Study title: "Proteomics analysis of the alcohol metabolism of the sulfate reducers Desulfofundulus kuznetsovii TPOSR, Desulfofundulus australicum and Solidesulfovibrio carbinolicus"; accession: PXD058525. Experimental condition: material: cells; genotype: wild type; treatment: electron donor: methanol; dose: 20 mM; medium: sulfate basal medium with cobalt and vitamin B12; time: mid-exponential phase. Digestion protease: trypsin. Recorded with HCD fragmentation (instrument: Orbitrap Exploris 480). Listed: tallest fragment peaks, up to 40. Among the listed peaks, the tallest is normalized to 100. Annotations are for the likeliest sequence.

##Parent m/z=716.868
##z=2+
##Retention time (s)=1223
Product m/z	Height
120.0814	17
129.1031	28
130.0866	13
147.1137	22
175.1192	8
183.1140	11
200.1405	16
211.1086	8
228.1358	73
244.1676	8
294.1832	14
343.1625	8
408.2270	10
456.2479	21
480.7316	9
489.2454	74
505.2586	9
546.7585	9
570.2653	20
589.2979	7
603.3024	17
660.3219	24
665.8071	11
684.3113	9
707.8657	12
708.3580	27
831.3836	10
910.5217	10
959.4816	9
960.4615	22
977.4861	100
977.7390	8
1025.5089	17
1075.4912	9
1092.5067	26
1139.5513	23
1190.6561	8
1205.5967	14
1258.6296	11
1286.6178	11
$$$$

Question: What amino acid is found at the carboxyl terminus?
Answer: K (lysine).

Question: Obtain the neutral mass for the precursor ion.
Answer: In daltons, 1431.721, from (m/z − 1.00728) × 2.

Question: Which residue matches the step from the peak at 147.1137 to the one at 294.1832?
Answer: A difference of 147.0695 is observed; it matches phenylalanine (F), residue mass 147.0684.

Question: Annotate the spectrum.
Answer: y1 (147.1137) | y2 (294.1832) | y3 (408.2270) | y8 (977.4861) | y8^2 (489.2454) | y9 (1092.5067) | y9^2 (546.7585) | y10 (1205.5967) | y10^2 (603.3024) | y11^2 (660.3219) | b2 (228.1358) | b4 (456.2479) | b9 (1025.5089) | b10 (1139.5513) | b11 (1286.6178) | y1-H2O (129.1031) | y1-NH3 (130.0866) | y8-H2O (959.4816) | y8-NH3 (960.4615) | y8-NH3^2 (480.7316) | y9-NH3 (1075.4912) | b2-NH3 (211.1086) | a2 (200.1405) | a11 (1258.6296) | precursor-H2O^2 (707.8657) | precursor-NH3^2 (708.3580) | int. NLD (343.1625) | int. PSRND (570.2653) | int. PSRNDN (684.3113) | F immonium (120.0814)

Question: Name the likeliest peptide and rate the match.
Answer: LNLDPSRNDNFK
Probability correct: 99%
Alternative assignments: none

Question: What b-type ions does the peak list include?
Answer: b2, b4, b9, b10 and b11.